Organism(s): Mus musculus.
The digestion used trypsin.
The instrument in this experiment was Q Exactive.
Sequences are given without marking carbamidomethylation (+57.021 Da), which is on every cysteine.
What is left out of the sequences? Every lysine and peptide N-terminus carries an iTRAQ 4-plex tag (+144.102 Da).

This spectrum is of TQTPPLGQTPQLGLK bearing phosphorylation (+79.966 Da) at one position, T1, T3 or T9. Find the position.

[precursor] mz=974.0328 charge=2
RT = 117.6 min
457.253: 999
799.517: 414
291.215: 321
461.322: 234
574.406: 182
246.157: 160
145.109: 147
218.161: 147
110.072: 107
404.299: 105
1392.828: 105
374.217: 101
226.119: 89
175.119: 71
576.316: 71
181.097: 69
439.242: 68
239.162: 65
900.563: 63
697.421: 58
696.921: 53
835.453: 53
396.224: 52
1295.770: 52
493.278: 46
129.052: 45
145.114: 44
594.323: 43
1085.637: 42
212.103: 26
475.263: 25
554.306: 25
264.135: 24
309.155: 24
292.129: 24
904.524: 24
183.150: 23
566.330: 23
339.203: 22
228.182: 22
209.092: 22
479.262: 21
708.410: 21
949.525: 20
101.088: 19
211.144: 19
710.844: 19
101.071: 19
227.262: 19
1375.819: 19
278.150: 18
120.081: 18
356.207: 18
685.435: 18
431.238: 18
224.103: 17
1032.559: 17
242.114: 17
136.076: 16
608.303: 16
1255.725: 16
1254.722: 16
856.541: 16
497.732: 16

The modification lies on T3, hence TQT[+79.9663]PPLGQTPQLGLK. T3, not T1, is consistent with b1 at 246.157 and b2 at 374.217. T3 accounts for y12(2+) at 696.921, y7 at 900.563 and y12 at 1392.828, which T9 cannot do.

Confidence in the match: 0.99
Fragment annotation:
m/z 457.253: b3-H3PO4
m/z 799.517: y6
m/z 291.215: y1
m/z 461.322: y3
m/z 574.406: y4
m/z 246.157: b1
m/z 145.109: cleaved tag
m/z 218.161: a1
m/z 404.299: y2
m/z 1392.828: y12
m/z 374.217: b2
m/z 226.119: internal-PQ
m/z 900.563: y7
m/z 697.421: y12(2+)+i
m/z 696.921: y12(2+)
m/z 396.224: internal-PLGQ
m/z 1295.770: y11
m/z 493.278: internal-PPLGQ
m/z 594.323: internal-PPLGQT
m/z 1085.637: y9
m/z 554.306: b4-H3PO4
m/z 183.150: internal-PL-CO
m/z 339.203: internal-PQL
m/z 949.525: b8-H3PO4
m/z 211.144: internal-PL
m/z 101.071: imm(Q)
m/z 1375.819: y12-NH3
m/z 356.207: b2-H2O
m/z 685.435: y5-NH3